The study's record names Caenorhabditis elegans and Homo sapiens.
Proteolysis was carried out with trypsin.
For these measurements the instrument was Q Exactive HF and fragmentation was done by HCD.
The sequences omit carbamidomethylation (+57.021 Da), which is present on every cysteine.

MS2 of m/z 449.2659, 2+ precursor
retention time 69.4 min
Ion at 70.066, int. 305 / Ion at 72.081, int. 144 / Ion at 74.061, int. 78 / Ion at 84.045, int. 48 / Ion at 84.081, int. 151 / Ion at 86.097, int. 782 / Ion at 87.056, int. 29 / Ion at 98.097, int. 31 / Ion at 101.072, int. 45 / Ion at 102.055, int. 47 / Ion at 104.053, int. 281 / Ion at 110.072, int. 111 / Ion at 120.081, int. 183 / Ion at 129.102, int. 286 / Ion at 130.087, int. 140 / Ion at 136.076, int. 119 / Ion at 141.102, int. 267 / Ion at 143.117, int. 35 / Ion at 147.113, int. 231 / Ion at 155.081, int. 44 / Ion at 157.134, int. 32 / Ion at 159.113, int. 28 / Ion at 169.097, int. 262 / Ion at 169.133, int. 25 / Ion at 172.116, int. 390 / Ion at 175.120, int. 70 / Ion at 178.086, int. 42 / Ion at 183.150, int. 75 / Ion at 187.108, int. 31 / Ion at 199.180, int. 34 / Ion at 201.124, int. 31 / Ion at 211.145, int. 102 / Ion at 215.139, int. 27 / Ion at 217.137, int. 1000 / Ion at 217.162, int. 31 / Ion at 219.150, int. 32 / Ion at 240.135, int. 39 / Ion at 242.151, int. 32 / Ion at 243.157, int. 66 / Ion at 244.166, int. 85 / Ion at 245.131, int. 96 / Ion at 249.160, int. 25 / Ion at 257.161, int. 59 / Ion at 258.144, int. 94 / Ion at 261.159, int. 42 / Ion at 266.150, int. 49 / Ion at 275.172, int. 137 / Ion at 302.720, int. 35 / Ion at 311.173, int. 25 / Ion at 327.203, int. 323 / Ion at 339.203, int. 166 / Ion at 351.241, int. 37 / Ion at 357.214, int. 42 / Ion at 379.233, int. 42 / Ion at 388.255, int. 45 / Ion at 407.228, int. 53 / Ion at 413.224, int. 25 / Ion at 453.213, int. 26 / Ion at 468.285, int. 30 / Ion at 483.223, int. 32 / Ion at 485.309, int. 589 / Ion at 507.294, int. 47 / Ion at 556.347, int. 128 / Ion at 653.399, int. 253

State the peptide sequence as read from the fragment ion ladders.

The 2+ precursor at m/z 449.2659 corresponds to a neutral mass of 896.517 Da.

From a start of water plus a proton (19.018), the y ions read from the C-terminal end:
y1 147.113: +128.095 = K
y2 275.172: +128.059 = Q
y3 388.255: +113.083 = L/I
y4 485.309: +97.054 = P
y5 556.347: +71.038 = A
y6 653.399: +97.052 = P
Mass difference, last y ion to MH+: 244.13 = maybe F + P, or L/I + M; order not shown

Take a proton (1.007) as the start and read the b series from the N-terminus:
b2 245.131: +244.124 = maybe F + P, or L/I + M; order not shown
b4 413.224: +168.093 = maybe A + P; order not shown

Result: (244.124 Da)PAPLQK, incomplete where a mass is shown. L stands for leucine or isoleucine, which have the same mass.

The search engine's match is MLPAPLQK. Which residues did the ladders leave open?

ML weighs 244.125, for the gap of 244.124.
Its calculated mass is 896.515 Da, and the precursor gives 896.517.

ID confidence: near certain, 99%
Peak labels: 147.113 -> y1; 275.172 -> y2; 388.255 -> y3; 485.309 -> y4; 243.157 -> y4++; 556.347 -> y5; 653.399 -> y6; 327.203 -> y6++; 245.131 -> b2; 413.224 -> b4; 129.102 -> y1-H2O; 130.087 -> y1-NH3; 257.161 -> y2-H2O; 258.144 -> y2-NH3; 468.285 -> y4-NH3; 217.137 -> a2; 141.102 -> PA-CO internal; 169.097 -> PA internal; 183.150 -> LP-CO internal; 211.145 -> LP internal; 242.151 -> LQ internal; 266.150 -> PAP internal; 339.203 -> PLQ internal; 379.233 -> LPAP internal; 507.294 -> PAPLQ internal; 70.066 -> imm(P); 84.045 -> imm(Q-NH3); 84.081 -> imm(K-NH3); 86.097 -> imm(L/I); 101.072 -> imm(Q); 104.053 -> imm(M)